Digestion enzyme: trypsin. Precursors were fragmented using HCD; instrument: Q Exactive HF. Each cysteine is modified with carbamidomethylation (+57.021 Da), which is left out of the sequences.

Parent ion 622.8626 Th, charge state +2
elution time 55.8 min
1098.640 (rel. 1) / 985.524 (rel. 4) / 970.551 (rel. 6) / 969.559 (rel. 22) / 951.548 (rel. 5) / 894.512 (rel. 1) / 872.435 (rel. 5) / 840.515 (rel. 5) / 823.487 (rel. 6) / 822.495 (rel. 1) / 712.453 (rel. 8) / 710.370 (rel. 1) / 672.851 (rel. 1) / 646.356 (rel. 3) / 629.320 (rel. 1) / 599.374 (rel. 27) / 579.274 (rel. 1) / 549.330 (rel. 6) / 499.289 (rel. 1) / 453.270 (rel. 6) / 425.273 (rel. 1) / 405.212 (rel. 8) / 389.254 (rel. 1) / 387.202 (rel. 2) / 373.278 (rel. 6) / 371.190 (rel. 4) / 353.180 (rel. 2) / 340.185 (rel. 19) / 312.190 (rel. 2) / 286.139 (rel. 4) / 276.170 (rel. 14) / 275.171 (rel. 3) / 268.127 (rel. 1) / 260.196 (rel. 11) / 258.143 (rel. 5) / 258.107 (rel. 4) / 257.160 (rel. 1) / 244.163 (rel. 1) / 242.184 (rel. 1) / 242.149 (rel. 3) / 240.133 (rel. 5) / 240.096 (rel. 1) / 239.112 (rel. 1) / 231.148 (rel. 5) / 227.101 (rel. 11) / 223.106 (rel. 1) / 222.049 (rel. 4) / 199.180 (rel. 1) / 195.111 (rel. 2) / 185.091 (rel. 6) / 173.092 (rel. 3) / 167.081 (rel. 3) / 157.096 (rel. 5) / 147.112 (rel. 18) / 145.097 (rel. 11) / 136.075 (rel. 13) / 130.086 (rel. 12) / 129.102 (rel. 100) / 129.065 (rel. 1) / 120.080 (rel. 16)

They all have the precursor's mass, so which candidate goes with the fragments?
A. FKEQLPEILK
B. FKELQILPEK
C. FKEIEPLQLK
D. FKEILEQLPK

Best fit: A
The b and y ion matches total 12 for A, 9 for B, 9 for C and 8 for D.

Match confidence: 99%
Fragment matches:
m/z 147.112: y1 +K
m/z 260.196: y2 +L
m/z 373.278: y3 +I
m/z 599.374: y5 +PE
m/z 712.453: y6 +L
m/z 840.515: y7 +Q
m/z 969.559: y8 +E
m/z 549.330: y9²⁺ +K
m/z 276.170: b2 +FK
m/z 405.212: b3 +E
m/z 646.356: b5 +QL
m/z 985.524: b8 +PEI
m/z 129.102: y1-H2O
m/z 130.086: y1-NH3
m/z 242.184: y2-H2O
m/z 822.495: y7-H2O
m/z 823.487: y7-NH3
m/z 951.548: y8-H2O
m/z 387.202: b3-H2O
m/z 629.320: b5-NH3
m/z 227.101: internal PE
m/z 240.096: internal EQ-H2O
m/z 240.133: internal KE-H2O
m/z 242.149: internal QL
m/z 258.107: internal EQ
m/z 258.143: internal KE
m/z 340.185: internal LPE
m/z 353.180: internal EQL-H2O
m/z 371.190: internal EQL
m/z 453.270: internal LPEI
m/z 499.289: internal KEQL
m/z 120.080: imm F